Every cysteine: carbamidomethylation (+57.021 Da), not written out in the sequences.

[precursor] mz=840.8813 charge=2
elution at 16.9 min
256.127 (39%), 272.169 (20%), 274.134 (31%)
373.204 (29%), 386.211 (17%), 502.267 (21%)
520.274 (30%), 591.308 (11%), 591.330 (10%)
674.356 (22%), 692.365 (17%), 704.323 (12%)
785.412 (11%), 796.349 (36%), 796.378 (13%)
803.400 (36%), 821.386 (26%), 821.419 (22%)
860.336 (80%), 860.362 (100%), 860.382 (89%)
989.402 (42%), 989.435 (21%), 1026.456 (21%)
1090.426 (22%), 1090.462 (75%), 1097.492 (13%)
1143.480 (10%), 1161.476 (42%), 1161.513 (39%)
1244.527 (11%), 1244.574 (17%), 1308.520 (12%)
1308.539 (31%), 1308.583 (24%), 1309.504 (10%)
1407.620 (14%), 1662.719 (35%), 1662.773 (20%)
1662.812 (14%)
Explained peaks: 256.127 b3-H2O, 272.169 y2, 274.134 b3, 373.204 b4, 386.211 y3, 502.267 b5-H2O, 520.274 b5, 591.308 b6, 674.356 b7-H2O, 692.365 b7, 704.323 y12²⁺, 796.349 y7-CH4SO, 803.400 b8-H2O, 821.419 b8, 860.362 y7, 989.402 y8, 1090.462 y9, 1143.480 y10-H2O, 1161.476 y10, 1308.539 y11, 1407.620 y12
Possible sequences: {"SSVVFATEPM(+15.99)DDNPR": "confident"}
Mods: oxidation on M10 | Formula: C70H109N19O27S | Theoretical neutral mass: 1679.7461 Da | Mass error: +1.2 ppm | Intensity explained: 57% | Bonds covered: 8 of 14 | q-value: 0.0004

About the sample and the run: The study checks expression of a recombinant fusion protein (MPB70 C-terminal region with the SARS-CoV-2 spike receptor-binding domain) in Mycobacterium bovis BCG. Culture filtrate and cell lysate of parental BCG and recombinant BCG 70C-RBD were separated by SDS-PAGE, and bands near 40 and 60 kDa were analysed by LC-MS/MS. Sauton medium cultures; culture filtrate and cell lysate separated by SDS-PAGE; 40 and 60 kDa bands excised, reduced, alkylated, in-gel trypsin digestion; nanoLC on TripleTOF 5600+ in data-dependent mode. Proteolysis: trypsin. The mass spectrometer was TripleTOF 5600.